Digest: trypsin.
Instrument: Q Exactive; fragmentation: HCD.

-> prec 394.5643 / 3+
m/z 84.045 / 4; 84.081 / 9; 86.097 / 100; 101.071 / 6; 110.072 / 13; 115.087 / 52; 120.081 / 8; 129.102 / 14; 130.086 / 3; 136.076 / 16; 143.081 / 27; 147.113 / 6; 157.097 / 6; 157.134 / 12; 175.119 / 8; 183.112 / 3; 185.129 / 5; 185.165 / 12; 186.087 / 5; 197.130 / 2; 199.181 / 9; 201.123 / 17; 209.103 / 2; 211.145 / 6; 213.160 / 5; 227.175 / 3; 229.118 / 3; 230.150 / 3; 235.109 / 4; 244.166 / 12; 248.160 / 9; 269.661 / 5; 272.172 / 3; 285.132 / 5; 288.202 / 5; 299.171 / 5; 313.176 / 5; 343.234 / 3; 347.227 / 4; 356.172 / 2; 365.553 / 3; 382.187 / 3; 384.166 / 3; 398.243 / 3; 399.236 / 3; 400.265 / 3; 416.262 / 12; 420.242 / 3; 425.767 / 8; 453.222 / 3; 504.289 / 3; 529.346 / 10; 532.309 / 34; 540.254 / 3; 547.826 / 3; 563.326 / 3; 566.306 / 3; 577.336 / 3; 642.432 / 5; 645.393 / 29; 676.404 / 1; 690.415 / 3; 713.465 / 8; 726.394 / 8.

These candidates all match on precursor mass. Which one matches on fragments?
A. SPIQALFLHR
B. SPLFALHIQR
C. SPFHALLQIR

Option C. b and y ions matched: 3 for A, 4 for B and 11 for C.

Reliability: almost certain
Ion assignments: Q-NH3 immonium at 84.045; L/I immonium at 86.097; Q immonium at 101.071; H immonium at 110.072; F immonium at 120.081; a2 at 157.097; y1 at 175.119; b4++ at 235.109; y2 at 288.202; int(FHA) at 356.172; y9+++ at 365.553; int(PFH) at 382.187; y3-NH3 at 399.236; y3 at 416.262; y7++ at 425.767; int(PFHA) at 453.222; b9++ at 504.289; y4 at 529.346; b5 at 540.254; y9++ at 547.826; int(PFHAL) at 566.306; y5 at 642.432; y6 at 713.465